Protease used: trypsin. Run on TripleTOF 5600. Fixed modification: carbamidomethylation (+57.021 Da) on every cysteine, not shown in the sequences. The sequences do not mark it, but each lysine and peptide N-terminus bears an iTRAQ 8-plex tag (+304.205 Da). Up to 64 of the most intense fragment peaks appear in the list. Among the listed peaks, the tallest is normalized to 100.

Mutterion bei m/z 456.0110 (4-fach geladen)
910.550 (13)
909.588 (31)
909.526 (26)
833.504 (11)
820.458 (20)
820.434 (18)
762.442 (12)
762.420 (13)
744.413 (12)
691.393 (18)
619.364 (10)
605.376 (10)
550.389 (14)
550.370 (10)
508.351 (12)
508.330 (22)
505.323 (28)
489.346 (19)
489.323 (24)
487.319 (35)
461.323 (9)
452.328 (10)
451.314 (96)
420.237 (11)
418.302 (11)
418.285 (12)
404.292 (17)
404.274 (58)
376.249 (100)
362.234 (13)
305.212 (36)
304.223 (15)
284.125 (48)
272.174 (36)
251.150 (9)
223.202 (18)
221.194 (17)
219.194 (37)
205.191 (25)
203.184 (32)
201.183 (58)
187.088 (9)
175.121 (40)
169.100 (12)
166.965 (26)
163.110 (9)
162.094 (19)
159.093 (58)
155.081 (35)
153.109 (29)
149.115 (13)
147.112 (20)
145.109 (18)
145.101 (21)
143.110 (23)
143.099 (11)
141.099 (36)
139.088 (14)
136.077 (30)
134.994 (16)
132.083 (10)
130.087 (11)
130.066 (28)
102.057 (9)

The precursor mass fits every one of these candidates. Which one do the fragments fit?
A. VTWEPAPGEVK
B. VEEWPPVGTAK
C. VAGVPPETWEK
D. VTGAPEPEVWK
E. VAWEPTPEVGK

It's A: VTWEPAPGEVK. b and y ions with a match: 6 for A, 2 for B, 2 for C, 3 for D and 4 for E.

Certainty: 0.99
What each peak is: imm. W (159.093), int PGE (284.125), whole tag (305.212), b1 (404.274), y1 (451.314), b2-H2O (487.319), b2 (505.323), y2 (550.389), b4 (820.458), y5 (833.504)